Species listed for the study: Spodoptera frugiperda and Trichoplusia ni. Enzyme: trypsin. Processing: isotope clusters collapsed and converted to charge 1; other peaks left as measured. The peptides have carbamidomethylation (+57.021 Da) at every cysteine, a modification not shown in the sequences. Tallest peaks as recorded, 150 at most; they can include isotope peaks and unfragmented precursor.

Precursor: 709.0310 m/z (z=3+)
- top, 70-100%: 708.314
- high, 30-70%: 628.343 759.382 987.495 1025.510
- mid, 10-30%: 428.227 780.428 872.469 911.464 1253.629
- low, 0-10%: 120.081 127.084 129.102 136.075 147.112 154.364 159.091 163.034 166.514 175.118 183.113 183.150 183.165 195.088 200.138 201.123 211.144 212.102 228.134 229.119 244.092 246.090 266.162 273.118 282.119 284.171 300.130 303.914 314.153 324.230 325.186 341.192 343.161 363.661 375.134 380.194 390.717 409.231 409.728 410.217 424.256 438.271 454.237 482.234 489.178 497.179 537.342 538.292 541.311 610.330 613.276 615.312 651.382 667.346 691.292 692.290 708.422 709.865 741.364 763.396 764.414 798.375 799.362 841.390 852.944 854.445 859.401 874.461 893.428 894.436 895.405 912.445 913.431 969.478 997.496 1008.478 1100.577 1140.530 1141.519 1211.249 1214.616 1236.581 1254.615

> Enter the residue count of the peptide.
Residue count: 19.

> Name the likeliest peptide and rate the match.
IPINVNEMNIDLMSISGHK (98%)

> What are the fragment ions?
147.112: y1 | 284.171: y2 | 341.192: y3 | 428.227: y4 | 541.311: y5 | 628.343: y6 | 759.382: y7 | 380.194: y7++ | 872.469: y8 | 987.495: y9 | 1100.577: y10 | 1214.616: y11 | 211.144: b2 | 324.230: b3 | 438.271: b4 | 537.342: b5 | 651.382: b6 | 780.428: b7 | 911.464: b8 | 1025.510: b9 | 1253.629: b11 | 129.102: y1-H2O | 266.162: y2-H2O | 410.217: y4-H2O | 610.330: y6-H2O | 741.364: y7-H2O | 854.445: y8-H2O | 969.478: y9-H2O | 997.496: y18-H2O++ | 763.396: b7-NH3 | 894.436: b8-NH3 | 1008.478: b9-NH3 | 1236.581: b11-NH3 | 183.150: a2 | 183.113: int. SI-H2O | 195.088: int. GH | 200.138: int. IN-CO | 201.123: int. SI | 228.134: int. IN | 229.119: int. ID | 244.092: int. NE | 246.090: int. MN | 282.119: int. SGH | 325.186: int. PIN | 343.161: int. VNE | 375.134: int. NEM | 424.256: int. PINV | 489.178: int. NEMN | 667.346: int. PINVNE

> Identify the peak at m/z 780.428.
The peak at m/z 780.428 is b7: the first 7 residues (IPINVNE), charge 1+.

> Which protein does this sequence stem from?
cysteine desulfurase (LOC113493504, A0A7E5VG99, Trichoplusia ni), residues 239 to 257.

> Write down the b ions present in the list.
b2, b3, b4, b5, b6, b7, b8, b9 and b11.

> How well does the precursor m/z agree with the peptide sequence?
The calculated m/z is 709.0309, so the error is +0.2 ppm.